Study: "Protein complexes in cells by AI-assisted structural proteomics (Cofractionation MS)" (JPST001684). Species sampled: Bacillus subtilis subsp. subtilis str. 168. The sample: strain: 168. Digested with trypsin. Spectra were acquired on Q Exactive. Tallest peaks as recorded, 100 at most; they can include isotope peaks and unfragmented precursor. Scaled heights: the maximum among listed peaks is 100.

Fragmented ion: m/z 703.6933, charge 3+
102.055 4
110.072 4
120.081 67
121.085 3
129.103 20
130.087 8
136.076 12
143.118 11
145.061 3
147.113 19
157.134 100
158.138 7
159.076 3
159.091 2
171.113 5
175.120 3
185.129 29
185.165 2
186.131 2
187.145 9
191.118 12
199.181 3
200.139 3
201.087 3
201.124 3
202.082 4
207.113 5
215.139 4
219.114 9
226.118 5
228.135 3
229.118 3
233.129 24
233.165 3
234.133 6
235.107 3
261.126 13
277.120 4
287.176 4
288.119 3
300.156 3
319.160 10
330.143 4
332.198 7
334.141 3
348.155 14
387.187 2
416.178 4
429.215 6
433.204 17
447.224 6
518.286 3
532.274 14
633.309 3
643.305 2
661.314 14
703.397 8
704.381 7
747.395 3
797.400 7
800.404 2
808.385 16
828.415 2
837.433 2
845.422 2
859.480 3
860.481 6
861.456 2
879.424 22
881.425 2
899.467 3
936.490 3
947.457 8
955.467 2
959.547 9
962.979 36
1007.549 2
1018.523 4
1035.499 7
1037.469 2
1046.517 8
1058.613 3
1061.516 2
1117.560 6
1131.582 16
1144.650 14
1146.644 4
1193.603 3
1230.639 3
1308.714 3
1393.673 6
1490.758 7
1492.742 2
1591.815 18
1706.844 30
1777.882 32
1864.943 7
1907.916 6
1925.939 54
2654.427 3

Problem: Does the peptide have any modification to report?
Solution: No.

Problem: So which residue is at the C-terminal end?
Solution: The residue is lysine (K).

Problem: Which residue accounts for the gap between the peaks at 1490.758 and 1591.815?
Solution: A gap of 101.057 fits threonine (T), residue mass 101.048.

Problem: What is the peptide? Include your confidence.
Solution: {"AIFADTLRDAGVAFEVNGDK": "99%"}

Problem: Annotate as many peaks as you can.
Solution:
102.055: Imm-E
120.081: Imm-F
121.085: Imm-F 13C
129.103: y1-H2O
130.087: y1-NH3
143.118: int. VA-CO
147.113: y1
157.134: a2
158.138: a2 13C
171.113: int. VA
185.129: b2
186.131: b2 13C
187.145: int. TL-CO
191.118: int. FA-CO
201.124: int. EV-CO
215.139: int. TL
219.114: int. FA
228.135: int. AGV
229.118: int. EV
277.120: int. FE
288.119: int. ADT
319.160: y3
330.143: int. AFE-H2O
332.198: b3
334.141: int. FAD
348.155: int. AFE
416.178: y4-NH3
433.204: y4
447.224: int. IFAD
532.274: y5
643.305: y6-H2O
661.314: y6
808.385: y7
845.422: y16-NH3²⁺
879.424: y8
962.979: y18²⁺
1035.499: y10
1131.582: b11
1230.639: b12
1490.758: y14
1591.815: y15
1706.844: y16
1777.882: y17
1907.916: y18-NH3